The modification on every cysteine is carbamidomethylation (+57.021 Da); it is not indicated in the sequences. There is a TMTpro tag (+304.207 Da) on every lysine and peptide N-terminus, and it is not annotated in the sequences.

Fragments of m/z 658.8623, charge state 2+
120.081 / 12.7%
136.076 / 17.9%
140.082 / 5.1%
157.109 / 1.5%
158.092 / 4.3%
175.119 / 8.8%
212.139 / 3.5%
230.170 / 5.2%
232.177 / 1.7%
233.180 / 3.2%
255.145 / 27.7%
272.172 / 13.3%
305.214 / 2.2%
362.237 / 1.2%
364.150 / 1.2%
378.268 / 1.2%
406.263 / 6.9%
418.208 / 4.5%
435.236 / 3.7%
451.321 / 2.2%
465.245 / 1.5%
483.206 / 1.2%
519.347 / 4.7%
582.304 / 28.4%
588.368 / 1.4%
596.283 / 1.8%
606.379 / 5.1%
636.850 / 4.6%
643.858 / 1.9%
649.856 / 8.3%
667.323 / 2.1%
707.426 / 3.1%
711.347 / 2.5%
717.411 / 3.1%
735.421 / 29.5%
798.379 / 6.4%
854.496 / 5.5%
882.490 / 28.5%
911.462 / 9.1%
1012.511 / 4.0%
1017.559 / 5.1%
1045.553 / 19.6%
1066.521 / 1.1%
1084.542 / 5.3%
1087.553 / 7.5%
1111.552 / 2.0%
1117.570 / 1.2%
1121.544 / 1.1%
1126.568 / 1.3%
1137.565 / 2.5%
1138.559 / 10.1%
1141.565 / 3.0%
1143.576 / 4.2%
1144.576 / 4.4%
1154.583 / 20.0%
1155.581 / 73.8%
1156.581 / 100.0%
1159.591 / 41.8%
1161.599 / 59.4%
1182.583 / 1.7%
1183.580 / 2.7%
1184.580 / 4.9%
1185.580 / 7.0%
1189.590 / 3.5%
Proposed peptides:
* TLSEFYPR (prob. 0.99)
Chemical formula: C55[13C]7H94N12[15N]2O17
Theoretical neutral mass: 1315.7097 Da
Precursor mass error: +0.3 ppm
Share of listed intensity explained: 40%
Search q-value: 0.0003
Protein match: V-type proton ATPase subunit B, brain isoform (Atp6v1b2, P62814)
Location: 499-506
Precursor neutral mass: 1315.710 Da
Cleavage: one end was not made by the enzyme
Peak annotations:
| m/z | ion |
|---|---|
| 735.421 | b4 |
| 882.490 | b5 |
| 582.304 | y4 |
| 255.145 | y2-NH3 |
| 1045.553 | b6 |
| 136.076 | imm(Y) |
| 272.172 | y2 |
| 120.081 | imm(F) |
| 911.462 | y7 |
| 175.119 | y1 |
| 649.856 | prec-H2O++ |
| 406.263 | b1 |
| 798.379 | y6 |
| 854.496 | a5 |
| 606.379 | b3 |
| 1017.559 | a6 |
| 519.347 | b2 |
| 418.208 | y3-NH3 |
| 158.092 | y1-NH3 |
| 435.236 | y3 |
| 717.411 | b4-H2O |
| 707.426 | a4 |
| 711.347 | y5 |
| 305.214 | tag ion |
| 157.109 | y1-H2O |
| 588.368 | b3-H2O |
| 364.150 | internal SEF |
| 378.268 | a1 |

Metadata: Sample from Mus musculus. Proximity biotinylation with an Arl13b-TurboID knock-in mouse was used to map the proteome of primary cilia in brain and compare it with kidney cilia. Streptavidin-enriched biotinylated proteins from TurboID and control tissues were quantified by multiplexed TMTpro proteomics after high-pH fractionation. Recorded for this sample: extract: streptavidin-enriched biotinylated proteins; fraction: fraction 6. Protein cleavage by trypsin. The technique used to fragment the peptides was HCD.